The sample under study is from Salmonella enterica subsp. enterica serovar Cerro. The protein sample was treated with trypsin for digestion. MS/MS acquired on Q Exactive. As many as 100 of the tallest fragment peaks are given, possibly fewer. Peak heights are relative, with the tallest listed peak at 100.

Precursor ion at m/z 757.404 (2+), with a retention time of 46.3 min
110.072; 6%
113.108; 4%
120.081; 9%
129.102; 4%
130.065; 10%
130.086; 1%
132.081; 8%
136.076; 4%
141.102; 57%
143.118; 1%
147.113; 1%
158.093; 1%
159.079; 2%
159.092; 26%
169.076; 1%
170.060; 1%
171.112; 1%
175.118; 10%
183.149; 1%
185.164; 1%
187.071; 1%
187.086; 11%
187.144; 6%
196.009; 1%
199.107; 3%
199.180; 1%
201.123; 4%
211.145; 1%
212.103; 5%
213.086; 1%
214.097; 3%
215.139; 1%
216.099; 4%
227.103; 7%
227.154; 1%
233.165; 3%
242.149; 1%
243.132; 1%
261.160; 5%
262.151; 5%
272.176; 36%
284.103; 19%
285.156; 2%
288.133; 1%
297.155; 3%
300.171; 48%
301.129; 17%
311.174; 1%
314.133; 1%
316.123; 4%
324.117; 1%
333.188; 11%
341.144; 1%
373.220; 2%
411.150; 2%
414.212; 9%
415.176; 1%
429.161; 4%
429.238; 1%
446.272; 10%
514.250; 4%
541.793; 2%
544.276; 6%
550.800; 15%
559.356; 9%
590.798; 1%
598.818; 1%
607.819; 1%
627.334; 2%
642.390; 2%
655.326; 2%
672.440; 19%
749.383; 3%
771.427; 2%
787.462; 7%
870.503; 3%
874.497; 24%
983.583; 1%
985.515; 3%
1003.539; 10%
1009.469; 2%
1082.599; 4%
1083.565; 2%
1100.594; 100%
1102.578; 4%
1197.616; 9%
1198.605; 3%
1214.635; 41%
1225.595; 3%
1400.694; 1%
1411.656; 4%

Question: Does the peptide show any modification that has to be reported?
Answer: None to report.

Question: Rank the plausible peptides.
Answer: IWNPESDLLLASR
Assignment confidence: 99%

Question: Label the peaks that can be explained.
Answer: 175.118 y1; 262.151 y2; 333.188 y3; 446.272 y4; 559.356 y5; 672.440 y6; 787.462 y7; 874.497 y8; 1003.539 y9; 1100.594 y10; 550.800 y10(2+); 1214.635 y11; 607.819 y11(2+); 300.171 b2; 414.212 b3; 158.093 y1-NH3; 1083.565 y10-NH3; 541.793 y10-H2O(2+); 1197.616 y11-NH3; 598.818 y11-H2O(2+); 272.176 a2; 199.107 internal-PE-CO; 212.103 internal-NP; 227.103 internal-PE; 301.129 internal-WN; 314.133 internal-PES; 341.144 internal-NPE; 429.161 internal-PESD; 655.326 internal-PESDLL; 159.092 immonium W

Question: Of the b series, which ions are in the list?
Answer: b2 and b3.

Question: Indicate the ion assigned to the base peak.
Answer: The identity of the m/z 1100.594 peak is y10: the last 10 residues (PESDLLLASR), charge 1+.

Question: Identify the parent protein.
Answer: Glycogen synthase (glgA, P05416, Salmonella typhimurium), residues 252 to 264 (other genes whose proteins hold it: 4).

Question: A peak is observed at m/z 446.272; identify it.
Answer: The peak at m/z 446.272 comes from y4, that is, the last 4 residues (LASR), charge 1+.